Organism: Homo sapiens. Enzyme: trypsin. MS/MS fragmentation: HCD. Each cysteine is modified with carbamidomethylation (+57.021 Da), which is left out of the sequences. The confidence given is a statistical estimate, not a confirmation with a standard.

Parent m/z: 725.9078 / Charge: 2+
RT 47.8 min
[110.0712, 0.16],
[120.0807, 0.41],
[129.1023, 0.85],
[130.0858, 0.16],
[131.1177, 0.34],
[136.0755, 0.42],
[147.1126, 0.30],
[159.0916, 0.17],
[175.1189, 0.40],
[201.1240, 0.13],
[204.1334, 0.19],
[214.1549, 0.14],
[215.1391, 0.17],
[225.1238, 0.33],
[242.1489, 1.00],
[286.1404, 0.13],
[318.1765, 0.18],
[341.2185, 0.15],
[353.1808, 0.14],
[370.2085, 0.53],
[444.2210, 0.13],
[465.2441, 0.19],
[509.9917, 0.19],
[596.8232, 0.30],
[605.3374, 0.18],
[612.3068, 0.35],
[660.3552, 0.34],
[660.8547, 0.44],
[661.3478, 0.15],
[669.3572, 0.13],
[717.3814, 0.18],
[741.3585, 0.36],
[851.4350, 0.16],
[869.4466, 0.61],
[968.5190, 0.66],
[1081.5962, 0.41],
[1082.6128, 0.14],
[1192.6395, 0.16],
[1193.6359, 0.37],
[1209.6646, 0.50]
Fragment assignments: 147.1126 y1 +K | 204.1334 y2 +G | 318.1765 y3 +N | 465.2441 y4 +F | 612.3068 y5 +F | 741.3585 y6 +E | 869.4466 y7 +K | 968.5190 y8 +V | 1081.5962 y9 +L | 1209.6646 y10 +Q | 605.3374 y10 2+ | 669.3572 y11 2+ +Q | 242.1489 b2 +IQ | 370.2085 b3 +Q | 129.1023 y1-H2O | 130.0858 y1-NH3 | 851.4350 y7-H2O | 1192.6395 y10-NH3 | 596.8232 y10-NH3 2+ | 660.3552 y11-H2O 2+ | 660.8547 y11-NH3 2+ | 225.1238 b2-NH3 | 353.1808 b3-NH3 | 214.1549 a2 | 717.3814 p-NH3 2+ | 341.2185 internal QLV | 120.0807 imm F
Likeliest peptide: IQQLVKEFFNGK - 0.99
PTMs: none; Calculated mass: 1449.7980 Da; Error: +2.1 ppm; Cleavages seen: 11 of 11; From protein: Endoplasmic reticulum chaperone BiP (HSPA5, P11021); Residues the ladder does not order: none